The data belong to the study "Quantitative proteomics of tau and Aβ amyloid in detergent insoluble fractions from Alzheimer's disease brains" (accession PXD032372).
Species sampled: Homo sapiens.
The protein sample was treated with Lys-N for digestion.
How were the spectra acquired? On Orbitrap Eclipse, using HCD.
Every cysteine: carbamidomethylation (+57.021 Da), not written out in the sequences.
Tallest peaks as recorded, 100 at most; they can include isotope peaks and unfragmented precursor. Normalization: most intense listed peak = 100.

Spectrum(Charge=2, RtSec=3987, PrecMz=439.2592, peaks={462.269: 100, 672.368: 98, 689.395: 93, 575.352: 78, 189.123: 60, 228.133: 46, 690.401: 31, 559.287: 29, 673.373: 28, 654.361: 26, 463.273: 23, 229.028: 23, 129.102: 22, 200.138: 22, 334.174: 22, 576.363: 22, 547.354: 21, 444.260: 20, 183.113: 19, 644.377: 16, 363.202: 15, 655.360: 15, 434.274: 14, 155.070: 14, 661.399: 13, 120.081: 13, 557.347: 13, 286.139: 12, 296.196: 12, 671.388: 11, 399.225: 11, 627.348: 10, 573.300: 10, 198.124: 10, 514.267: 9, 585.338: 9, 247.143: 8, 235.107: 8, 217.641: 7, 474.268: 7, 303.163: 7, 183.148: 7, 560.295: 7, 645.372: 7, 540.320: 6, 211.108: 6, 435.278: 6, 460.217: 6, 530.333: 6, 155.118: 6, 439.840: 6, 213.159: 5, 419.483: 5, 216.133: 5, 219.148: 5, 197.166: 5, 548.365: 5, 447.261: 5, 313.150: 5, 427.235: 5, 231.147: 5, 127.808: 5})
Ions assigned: 462.269 b4, 672.368 b6-NH3, 689.395 b6, 575.352 b5, 189.123 y2, 228.133 LN internal, 690.401 b6 isotope, 673.373 b6-NH3 isotope, 463.273 b4 isotope, 200.138 LN-CO internal, 334.174 SFV internal, 547.354 a5, 444.260 b4-H2O, 363.202 b3, 434.274 a4, 661.399 a6, 120.081 imm. F, 557.347 b5-H2O, 286.139 y3-NH3, 671.388 b6-H2O, 399.225 y4-NH3, 198.124 b2-H2O, 247.143 FV internal, 235.107 SF internal, 474.268 FVLN internal, 303.163 y3, 435.278 a4 isotope, 213.159 VL internal, 216.133 b2, 219.148 FV-CO internal, 447.261 SFVL internal
Match: KSFVLNLG
Certainty: 0.98
Elemental formula: C41H68N10O11
Theoretical neutral mass: 876.5069 Da
Bonds covered: 5 of 7
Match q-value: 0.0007
Source protein: Galectin-1 (LGALS1, P09382)
Residues: 29-36
Residues whose order the peaks leave open: K1-S2, L7-G8